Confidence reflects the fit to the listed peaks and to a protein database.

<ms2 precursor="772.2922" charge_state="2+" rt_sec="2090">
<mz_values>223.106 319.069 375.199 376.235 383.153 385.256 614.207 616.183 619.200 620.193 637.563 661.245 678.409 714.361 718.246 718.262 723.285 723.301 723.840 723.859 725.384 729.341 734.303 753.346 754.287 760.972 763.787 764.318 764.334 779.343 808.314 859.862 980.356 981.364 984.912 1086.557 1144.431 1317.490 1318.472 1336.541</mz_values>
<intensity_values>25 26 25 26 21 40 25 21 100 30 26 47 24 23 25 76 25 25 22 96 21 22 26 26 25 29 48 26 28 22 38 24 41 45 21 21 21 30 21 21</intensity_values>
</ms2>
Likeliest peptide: EPSSYDFVYHY[Phospho]G (likely, 65%) or EPSSYDFVY[Phospho]HYG (long shot, 25%)
Source protein: Engulfment and cell motility protein 2 (ELMO2, Q96JJ3) | Taxon: Homo sapiens
Peak annotations, taking the likeliest candidate: y2 319.069, y4 619.200, y5 718.262, y7 980.356, y10 1317.490, b4-H2O 383.153, b6-H2O 661.245, b7-H2O 808.314, p-H3PO4^2 723.301, p-NH3^2 763.787, y7 M+1 981.364

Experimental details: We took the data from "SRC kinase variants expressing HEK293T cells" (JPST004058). The specimen is from Homo sapiens. Sample details: strain: HEK293T; material: cell lysate; extract: TiO2 phosphopeptide enrichment. Digestion of the proteins employed trypsin.